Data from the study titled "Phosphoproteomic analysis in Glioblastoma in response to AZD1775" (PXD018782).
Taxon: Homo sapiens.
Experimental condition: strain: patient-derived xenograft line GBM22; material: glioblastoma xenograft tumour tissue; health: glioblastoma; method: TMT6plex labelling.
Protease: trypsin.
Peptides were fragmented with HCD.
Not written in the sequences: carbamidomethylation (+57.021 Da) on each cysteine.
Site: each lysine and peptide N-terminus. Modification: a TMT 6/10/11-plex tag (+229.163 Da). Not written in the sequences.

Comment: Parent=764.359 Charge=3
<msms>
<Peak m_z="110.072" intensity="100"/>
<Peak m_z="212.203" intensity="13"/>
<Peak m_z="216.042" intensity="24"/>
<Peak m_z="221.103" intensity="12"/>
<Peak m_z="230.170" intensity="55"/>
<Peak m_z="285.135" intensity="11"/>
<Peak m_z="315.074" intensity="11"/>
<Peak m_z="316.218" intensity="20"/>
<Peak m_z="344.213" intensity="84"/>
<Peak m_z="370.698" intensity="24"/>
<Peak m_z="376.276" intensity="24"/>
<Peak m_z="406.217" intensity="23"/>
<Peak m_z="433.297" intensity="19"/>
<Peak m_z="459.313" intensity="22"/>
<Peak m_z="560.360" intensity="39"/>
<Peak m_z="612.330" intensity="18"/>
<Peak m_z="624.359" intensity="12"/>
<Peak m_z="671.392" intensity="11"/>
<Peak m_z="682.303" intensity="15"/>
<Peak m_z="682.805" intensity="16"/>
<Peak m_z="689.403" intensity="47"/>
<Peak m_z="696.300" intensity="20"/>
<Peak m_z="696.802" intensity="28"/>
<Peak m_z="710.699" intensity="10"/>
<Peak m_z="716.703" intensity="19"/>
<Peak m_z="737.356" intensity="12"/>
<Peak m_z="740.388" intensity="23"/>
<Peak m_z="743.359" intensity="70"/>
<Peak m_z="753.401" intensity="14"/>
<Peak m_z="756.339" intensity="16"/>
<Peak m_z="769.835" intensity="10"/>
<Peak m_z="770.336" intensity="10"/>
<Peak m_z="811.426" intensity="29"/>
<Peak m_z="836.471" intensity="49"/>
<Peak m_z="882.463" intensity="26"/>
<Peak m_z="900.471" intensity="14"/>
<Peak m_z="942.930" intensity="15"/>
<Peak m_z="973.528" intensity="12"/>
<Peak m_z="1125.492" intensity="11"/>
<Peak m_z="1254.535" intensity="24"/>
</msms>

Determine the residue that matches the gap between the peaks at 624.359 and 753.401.
Observed difference: 129.042. Matching residue: glutamate (E). Residue mass: 129.043.

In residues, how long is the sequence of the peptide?
15 residues long.

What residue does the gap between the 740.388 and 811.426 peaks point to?
Delta = 71.038; match: alanine (A) (residue mass 71.037).

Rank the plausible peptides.
  NPGNQAAY[+79.9663]EHFETM[+15.9949]K (very strong)

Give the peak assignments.
- imm. H, 110.072
- imm. Y(ph), 216.042
- intact tag, 230.170
- internal HF, 285.135
- internal AY[+79.9663], 315.074
- a1, 316.218
- b1, 344.213
- y1, 376.276
- y2-CH4SO, 459.313
- y3-CH4SO, 560.360
- b4, 612.330
- y3, 624.359
- y4-CH4SO, 689.403
- b10++, 696.300
- b10++ isotope, 696.802
- b5, 740.388
- y4, 753.401
- b11++, 769.835
- b11++ isotope, 770.336
- b6, 811.426
- y5-CH4SO, 836.471
- b7, 882.463
- y5, 900.471
- y6-CH4SO, 973.528
- b8, 1125.492
- b9, 1254.535

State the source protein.
Vinculin (VCL, P18206), residues 685 to 699.

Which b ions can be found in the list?
b1, b4, b5, b6, b7, b8, b9, b10 and b11.